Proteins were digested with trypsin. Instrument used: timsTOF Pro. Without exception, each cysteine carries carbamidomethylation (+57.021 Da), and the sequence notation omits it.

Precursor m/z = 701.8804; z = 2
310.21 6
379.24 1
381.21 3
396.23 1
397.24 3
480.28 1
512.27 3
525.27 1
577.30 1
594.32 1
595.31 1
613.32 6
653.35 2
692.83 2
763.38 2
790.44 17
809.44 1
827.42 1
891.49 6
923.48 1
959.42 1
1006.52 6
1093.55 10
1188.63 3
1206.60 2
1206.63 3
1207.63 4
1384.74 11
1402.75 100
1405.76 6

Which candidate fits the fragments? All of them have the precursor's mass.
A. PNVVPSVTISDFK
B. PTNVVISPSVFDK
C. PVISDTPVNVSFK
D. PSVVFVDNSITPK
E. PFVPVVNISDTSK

It is C, PVISDTPVNVSFK.

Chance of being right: 99%
Interpreted peaks:
| m/z | ion |
|---|---|
| 310.21 | b3 |
| 379.24 | b4-H2O |
| 381.21 | y3 |
| 397.24 | b4 |
| 480.28 | y4 |
| 512.27 | b5 |
| 577.30 | y5-NH3 |
| 594.32 | y5 |
| 595.31 | b6-H2O |
| 613.32 | b6 |
| 653.35 | y12 2+ |
| 790.44 | y7 |
| 809.44 | b8 |
| 891.49 | y8 |
| 923.48 | b9 |
| 1006.52 | y9 |
| 1093.55 | y10 |
| 1188.63 | y11-H2O |
| 1206.63 | y11 |
| 1402.75 | parent |